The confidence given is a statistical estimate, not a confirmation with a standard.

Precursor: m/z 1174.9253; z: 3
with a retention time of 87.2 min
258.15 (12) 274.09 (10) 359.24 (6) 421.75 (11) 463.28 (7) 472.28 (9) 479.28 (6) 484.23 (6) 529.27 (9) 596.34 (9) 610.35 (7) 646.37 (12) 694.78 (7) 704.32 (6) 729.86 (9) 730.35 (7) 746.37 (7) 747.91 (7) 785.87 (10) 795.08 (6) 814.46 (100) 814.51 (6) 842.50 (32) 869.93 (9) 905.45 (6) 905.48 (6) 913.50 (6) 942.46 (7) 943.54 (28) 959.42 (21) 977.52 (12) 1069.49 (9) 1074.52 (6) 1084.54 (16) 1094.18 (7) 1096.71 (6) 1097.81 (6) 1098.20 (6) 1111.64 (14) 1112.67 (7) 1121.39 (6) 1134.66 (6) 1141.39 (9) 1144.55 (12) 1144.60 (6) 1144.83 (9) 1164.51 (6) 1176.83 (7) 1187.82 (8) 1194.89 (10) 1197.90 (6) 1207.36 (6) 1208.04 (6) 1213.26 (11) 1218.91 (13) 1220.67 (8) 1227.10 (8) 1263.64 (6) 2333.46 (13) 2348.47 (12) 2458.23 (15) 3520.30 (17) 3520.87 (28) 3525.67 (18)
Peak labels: y7 (814.46), b5 (529.27), b9 (959.42), y2-H2O (258.15)
Likeliest peptide: EATNLC(cam)NGVLASLNLPAALEDLSGDAVPQSILEK (60%)

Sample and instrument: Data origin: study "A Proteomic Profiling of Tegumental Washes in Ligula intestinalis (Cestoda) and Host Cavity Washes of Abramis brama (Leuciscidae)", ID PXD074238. Sample conditions: extract: PBS wash with protease inhibitors. Enzyme: trypsin. Instrument for these spectra: timsTOF Pro.